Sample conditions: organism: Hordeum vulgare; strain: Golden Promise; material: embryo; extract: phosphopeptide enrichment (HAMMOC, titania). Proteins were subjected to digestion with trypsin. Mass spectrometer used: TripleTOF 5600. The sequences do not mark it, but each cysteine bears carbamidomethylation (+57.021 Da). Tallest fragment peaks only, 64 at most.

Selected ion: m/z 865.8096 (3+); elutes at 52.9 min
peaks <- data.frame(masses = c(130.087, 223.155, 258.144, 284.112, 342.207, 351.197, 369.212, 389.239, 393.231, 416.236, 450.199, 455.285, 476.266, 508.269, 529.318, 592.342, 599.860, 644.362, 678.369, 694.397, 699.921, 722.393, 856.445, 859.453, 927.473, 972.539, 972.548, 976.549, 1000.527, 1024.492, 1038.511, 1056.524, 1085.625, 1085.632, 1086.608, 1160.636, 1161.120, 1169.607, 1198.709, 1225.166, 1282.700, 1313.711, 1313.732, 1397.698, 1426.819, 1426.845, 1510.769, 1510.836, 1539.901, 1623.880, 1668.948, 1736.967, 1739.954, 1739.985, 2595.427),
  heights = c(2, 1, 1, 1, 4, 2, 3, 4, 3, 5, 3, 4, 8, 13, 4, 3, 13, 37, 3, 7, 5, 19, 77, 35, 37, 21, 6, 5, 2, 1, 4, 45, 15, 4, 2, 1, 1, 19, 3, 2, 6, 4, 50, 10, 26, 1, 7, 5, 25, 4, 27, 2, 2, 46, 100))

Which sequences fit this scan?
* RVHDTIHLLLDLLEAPDPASLEK 0.99

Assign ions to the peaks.
y1-NH3 = 130.087, y2-H2O = 258.144, int PASL = 369.212, y3 = 389.239, b3 = 393.231, int LLLD = 455.285, y4 = 476.266, b4 = 508.269, b10 2+ = 599.860, y6 = 644.362, a6 = 694.397, b6 = 722.393, y8 = 856.445, b7 = 859.453, y9 = 927.473, b8 = 972.539, b17 2+ = 976.549, y10-H2O = 1038.511, y10 = 1056.524, b9 = 1085.625, b21 2+ = 1160.636, y11 = 1169.607, b10 = 1198.709, b22 2+ = 1225.166, y12 = 1282.700, b11 = 1313.732, y13 = 1397.698, b12 = 1426.819, b13 = 1539.901, y15 = 1623.880, b14 = 1668.948, y16 = 1736.967, b15 = 1739.985, p = 2595.427